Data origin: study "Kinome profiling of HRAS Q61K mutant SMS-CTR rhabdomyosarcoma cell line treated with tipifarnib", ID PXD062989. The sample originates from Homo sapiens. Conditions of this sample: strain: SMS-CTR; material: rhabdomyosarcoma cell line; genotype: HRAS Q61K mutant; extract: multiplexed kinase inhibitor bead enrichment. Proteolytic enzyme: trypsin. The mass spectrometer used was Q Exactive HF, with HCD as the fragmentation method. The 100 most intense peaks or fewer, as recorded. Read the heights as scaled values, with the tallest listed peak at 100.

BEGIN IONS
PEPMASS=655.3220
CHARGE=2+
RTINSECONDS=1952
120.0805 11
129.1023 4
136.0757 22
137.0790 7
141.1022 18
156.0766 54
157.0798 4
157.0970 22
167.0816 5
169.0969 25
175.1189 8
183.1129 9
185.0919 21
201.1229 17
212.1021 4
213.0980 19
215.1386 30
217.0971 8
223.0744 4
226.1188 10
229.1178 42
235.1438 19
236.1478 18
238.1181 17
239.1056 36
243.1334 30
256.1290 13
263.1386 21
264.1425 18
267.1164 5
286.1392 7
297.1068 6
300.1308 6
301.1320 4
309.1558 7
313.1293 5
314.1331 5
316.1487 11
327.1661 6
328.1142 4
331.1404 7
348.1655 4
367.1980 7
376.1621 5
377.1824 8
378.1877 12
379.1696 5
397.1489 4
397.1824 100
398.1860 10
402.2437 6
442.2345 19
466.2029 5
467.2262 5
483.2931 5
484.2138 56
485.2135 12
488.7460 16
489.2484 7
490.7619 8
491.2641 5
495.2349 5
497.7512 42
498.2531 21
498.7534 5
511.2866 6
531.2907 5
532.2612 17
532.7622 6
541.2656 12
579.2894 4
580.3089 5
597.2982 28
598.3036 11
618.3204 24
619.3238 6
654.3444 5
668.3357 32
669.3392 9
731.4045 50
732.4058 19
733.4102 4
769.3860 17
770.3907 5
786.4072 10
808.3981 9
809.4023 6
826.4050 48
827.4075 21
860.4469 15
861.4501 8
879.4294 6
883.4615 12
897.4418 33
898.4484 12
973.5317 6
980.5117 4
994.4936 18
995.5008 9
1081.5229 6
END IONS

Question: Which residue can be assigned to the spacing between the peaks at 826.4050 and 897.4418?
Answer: Difference 71.0368, in line with alanine (A) (residue mass 71.0371).

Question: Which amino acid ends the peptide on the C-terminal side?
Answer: Histidine (H)

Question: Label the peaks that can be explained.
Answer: 141.1022 = int. PA-CO, 156.0766 = y1+, 157.0798 = y1+ isotope, 157.0970 = int. SP-CO, 167.0816 = int. SP-H2O, 169.0969 = int. PA, 185.0919 = int. SP, 201.1229 = a2+, 213.0980 = y2+, 226.1188 = int. PAG, 229.1178 = b2+, 238.1181 = int. SPA-H2O, 256.1290 = int. SPA, 300.1308 = y3+, 316.1487 = b3+, 327.1661 = int. PAGT, 379.1696 = y4-H2O+, 397.1824 = y4+, 398.1860 = y4+ isotope, 466.2029 = y5-H2O+, 484.2138 = y5+, 485.2135 = y5+ isotope, 488.7460 = y11-H2O++, 489.2484 = y11-H2O++ isotope, 497.7512 = y11++, 498.2531 = y11++ isotope, 498.7534 = y11++ 2nd isotope, 511.2866 = int. PAGTAL, 532.2612 = y12-H2O++, 532.7622 = y12-H2O++ isotope, 541.2656 = b6+, 579.2894 = y6-H2O+, 597.2982 = y6+, 598.3036 = y6+ isotope, 668.3357 = y7+, 669.3392 = y7+ isotope, 769.3860 = y8+, 770.3907 = y8+ isotope, 808.3981 = y9-H2O+, 809.4023 = y9-H2O+ isotope, 826.4050 = y9+, 827.4075 = y9+ isotope, 879.4294 = y10-H2O+, 897.4418 = y10+, 898.4484 = y10+ isotope, 994.4936 = y11+, 995.5008 = y11+ isotope, 1081.5229 = y12+

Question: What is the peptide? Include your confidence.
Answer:
#1 LDSPAGTALSPSGH (0.99)

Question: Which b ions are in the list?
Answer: b2, b3 and b6.

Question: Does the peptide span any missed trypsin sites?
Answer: None were missed.